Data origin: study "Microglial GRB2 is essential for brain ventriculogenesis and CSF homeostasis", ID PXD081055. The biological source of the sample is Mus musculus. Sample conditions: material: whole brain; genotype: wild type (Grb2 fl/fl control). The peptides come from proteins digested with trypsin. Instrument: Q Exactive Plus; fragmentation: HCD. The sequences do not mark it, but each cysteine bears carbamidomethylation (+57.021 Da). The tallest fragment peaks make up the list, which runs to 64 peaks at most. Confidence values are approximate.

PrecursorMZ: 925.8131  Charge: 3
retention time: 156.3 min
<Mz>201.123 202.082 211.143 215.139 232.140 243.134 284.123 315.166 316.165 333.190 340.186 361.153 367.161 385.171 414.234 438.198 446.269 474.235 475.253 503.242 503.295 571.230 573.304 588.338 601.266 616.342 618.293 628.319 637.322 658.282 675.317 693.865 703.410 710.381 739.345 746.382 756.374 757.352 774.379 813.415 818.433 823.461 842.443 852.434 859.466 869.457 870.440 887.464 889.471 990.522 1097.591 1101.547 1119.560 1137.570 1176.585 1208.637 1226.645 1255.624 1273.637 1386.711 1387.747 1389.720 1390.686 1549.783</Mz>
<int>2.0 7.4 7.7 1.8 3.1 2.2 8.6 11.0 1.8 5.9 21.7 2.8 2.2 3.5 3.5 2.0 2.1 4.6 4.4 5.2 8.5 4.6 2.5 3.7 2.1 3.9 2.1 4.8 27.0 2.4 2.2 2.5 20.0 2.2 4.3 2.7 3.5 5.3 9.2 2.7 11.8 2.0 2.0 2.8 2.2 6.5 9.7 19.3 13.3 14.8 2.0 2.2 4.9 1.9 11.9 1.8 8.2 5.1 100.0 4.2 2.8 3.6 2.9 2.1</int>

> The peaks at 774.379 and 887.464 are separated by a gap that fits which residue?
That is a gap of 113.085, so it matches leucine or isoleucine (L/I) (residue mass 113.084).

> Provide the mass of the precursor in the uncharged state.
Applying (m/z − 1.00728) × 3 yields 2774.417 Da.

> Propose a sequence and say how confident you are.
SNLVGM[+15.9949]GVIPLEYLPGETADSLGLTGR (prob. 0.99)

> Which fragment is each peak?
232.140 → y2
333.190 → y3
446.269 → y4
503.295 → y5
703.410 → y7
818.433 → y8
889.471 → y9
990.522 → y10
1119.560 → y11
1176.585 → y12
1273.637 → y13
637.322 → y13++
1386.711 → y14
693.865 → y14++
1549.783 → y15
202.082 → b2
315.166 → b3
414.234 → b4
618.293 → b6
675.317 → b7
774.379 → b8
887.464 → b9
1097.591 → b11
1226.645 → b12
1389.720 → b13
316.165 → y3-NH3
1101.547 → y11-H2O
1255.624 → y13-H2O
628.319 → y13-H2O++
601.266 → b6-NH3
658.282 → b7-NH3
710.381 → b8-CH4SO
756.374 → b8-H2O
757.352 → b8-NH3
823.461 → b9-CH4SO
869.457 → b9-H2O
870.440 → b9-NH3
1208.637 → b12-H2O
746.382 → a8
859.466 → a9
201.123 → int. SL
211.143 → int. IP
215.139 → int. LT
243.134 → int. LE
284.123 → int. PGE
340.186 → int. PLE
361.153 → int. VGM[+15.9949]G
385.171 → int. PGET

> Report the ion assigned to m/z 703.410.
m/z 703.410 is labelled y7, which refers to the last 7 residues (SLGLTGR), charge 1+.